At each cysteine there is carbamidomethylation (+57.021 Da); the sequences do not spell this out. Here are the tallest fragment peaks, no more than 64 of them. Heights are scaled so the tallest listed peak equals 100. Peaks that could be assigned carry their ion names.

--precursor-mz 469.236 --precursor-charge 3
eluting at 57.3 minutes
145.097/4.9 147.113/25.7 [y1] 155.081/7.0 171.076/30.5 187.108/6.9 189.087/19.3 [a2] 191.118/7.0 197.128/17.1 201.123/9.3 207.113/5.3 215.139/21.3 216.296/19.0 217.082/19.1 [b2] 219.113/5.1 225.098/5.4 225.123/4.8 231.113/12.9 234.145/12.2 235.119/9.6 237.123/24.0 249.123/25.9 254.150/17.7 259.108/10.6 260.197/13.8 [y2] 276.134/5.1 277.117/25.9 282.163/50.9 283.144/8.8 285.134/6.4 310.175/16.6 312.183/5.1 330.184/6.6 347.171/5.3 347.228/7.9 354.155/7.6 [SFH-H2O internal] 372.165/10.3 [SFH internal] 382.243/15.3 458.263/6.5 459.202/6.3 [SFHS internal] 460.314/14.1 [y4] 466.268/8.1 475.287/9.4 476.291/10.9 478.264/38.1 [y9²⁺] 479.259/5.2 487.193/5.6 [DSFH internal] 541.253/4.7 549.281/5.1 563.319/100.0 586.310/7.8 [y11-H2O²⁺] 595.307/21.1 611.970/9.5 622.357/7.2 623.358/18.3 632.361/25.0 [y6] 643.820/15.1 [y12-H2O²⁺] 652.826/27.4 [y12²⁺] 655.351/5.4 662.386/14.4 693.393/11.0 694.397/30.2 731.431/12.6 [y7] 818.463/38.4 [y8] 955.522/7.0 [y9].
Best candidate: TDSFHSVGDSLLK, 99%
PTMs: none; Elemental formula: C61H96N16O22; Monoisotopic mass: 1404.6885 Da; Intensity explained: 30%; Backbone bonds with an ion: 9 of 12; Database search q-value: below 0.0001; Source protein: Cation-independent mannose-6-phosphate receptor (IGF2R, P08169); Location: 98-110; Species: Bos taurus; Measured neutral mass: 1404.686 Da

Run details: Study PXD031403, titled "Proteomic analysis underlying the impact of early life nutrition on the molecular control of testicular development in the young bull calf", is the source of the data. organism=Bos taurus. Experimental condition: material: testes parenchyma. Enzymatic digestion was performed using trypsin. Which instrument and fragmentation? Q Exactive and HCD.